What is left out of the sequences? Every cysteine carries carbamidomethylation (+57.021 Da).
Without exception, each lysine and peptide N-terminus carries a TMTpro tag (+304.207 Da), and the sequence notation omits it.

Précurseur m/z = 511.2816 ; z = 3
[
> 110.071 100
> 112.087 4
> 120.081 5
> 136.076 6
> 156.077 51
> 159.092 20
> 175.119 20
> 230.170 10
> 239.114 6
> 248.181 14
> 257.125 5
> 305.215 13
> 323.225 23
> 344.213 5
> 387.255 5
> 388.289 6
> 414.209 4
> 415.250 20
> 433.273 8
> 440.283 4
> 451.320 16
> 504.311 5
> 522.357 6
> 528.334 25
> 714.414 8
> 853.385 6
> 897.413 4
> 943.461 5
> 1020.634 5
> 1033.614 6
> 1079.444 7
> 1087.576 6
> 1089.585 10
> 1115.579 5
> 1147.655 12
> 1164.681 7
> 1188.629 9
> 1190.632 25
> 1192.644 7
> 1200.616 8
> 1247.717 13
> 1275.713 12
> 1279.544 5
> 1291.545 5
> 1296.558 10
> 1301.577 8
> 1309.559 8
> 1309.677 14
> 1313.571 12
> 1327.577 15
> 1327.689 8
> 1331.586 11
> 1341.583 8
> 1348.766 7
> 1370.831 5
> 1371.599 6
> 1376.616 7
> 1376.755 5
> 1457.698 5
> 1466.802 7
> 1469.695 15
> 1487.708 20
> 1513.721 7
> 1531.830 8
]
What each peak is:
110.071,imm(H)
112.087,imm(R-NH3)
120.081,imm(F)
156.077,y1
239.114,y2-H2O
257.125,y2
305.215,cleaved tag
1033.614,b6
1147.655,b7
1247.717,a8
1275.713,b8
1348.766,a9
1376.755,b9
1531.830,parent
Proposed peptide: LSRPFQNQTH (confidence 40%); alternatively other (confidence 60%)
Precursor neutral mass: 1530.823 Da

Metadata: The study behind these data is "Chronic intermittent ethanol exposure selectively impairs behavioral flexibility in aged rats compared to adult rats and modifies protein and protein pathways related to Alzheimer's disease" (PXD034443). Sample source (organism): Rattus norvegicus. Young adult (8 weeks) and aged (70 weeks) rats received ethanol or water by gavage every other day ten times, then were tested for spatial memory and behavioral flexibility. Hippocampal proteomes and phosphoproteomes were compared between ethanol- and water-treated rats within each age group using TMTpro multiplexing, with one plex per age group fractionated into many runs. Conditions of this sample: material: hippocampus; time: young adult (8 weeks old at start); tmt mix: ethanol gavage and water gavage rats; fraction: 8. Digested with trypsin. The instrument in this experiment was Q Exactive HF.